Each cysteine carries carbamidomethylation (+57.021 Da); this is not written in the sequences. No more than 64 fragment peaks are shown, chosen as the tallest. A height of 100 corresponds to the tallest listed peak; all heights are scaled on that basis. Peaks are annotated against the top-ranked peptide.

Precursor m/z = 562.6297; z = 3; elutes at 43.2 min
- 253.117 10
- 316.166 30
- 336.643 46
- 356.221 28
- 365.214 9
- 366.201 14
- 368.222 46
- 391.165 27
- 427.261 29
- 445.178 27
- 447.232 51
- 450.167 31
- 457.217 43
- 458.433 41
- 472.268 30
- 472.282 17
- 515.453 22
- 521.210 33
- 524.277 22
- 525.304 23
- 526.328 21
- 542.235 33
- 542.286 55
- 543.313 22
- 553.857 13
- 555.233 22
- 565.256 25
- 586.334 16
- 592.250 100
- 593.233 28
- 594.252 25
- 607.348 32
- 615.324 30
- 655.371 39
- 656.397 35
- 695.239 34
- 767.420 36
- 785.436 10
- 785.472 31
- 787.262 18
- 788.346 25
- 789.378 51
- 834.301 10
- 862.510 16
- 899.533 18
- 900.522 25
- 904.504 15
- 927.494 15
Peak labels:
- 472.282: y4
- 543.313: y5 +A
- 656.397: y6 +I
- 785.436: y7 +E
- 521.210: b4
- 592.250: b5 +A
- 525.304: y5-H2O
- 767.420: y7-H2O
Interpretation: M[+15.9949]EFPAPVIEIAVEPK
Reliability: 90%
Mods: oxidation on M1 | Chemical formula: C78H124N16O23S | Error: -4.3 ppm | Matched intensity: 20% | Bond coverage: 6 of 14 | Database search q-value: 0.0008 | Protein: Elongation factor G (fusA, B8H414) | Residues: 402-416 | Neutral mass: 1684.867 Da

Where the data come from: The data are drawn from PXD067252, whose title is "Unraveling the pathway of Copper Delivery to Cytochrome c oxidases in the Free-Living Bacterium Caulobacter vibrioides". The biological source of the sample is Caulobacter vibrioides NA1000. Recorded for this sample: strain: NA1000; material: whole cells. Protease for the digest: trypsin. Instrument | timsTOF Pro.